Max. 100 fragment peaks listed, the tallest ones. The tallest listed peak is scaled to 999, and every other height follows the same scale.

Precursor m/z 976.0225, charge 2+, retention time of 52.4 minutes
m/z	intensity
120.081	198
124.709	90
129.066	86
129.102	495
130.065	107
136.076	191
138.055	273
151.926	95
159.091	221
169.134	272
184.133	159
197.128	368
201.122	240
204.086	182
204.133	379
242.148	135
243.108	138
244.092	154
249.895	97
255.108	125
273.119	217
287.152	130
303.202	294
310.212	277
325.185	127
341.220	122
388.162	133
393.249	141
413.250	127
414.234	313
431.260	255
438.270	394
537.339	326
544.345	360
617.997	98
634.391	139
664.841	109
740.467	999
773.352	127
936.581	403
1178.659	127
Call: GSQWSNINQPVPVIQVGK
Confidence: 90%
Modified residues: none
Intensity explained: 75%
Bond coverage: 8 of 17
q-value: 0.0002
Observed mass: 1950.030 Da
Cleavage: one end was not made by the enzyme
Residues the ladder does not order: G1-Q3, W4-I7, N8-Q9, P10-V11, P12-V13, G17-K18
Ions assigned:
- y1-H2O, 129.102
- imm W, 159.091
- internal PV-CO, 169.134
- internal PV, 197.128
- y2, 204.133
- internal IQ, 242.148
- internal NQ, 243.108
- b3-H2O, 255.108
- b3, 273.119
- y3, 303.202
- internal PVI, 310.212
- internal QPV, 325.185
- internal VIQ, 341.220
- internal WSN, 388.162
- internal PVPV, 393.249
- y4-H2O, 413.250
- y4-NH3, 414.234
- y4, 431.260
- internal PVIQ, 438.270
- internal PVIQV, 537.339
- y5, 544.345
- internal PVPVIQ, 634.391
- y7, 740.467
- b7, 773.352
- y9, 936.581

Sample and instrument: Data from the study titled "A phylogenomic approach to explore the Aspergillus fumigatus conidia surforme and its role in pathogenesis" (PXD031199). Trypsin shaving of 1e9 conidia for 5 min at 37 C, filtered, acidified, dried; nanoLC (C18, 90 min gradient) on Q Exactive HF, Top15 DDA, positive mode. Experimental condition: material: conidial surface peptides (trypsin shaving); medium: potato dextrose agar. Proteins were proteolysed with trypsin. Tandem mass spectra were obtained on Q Exactive HF.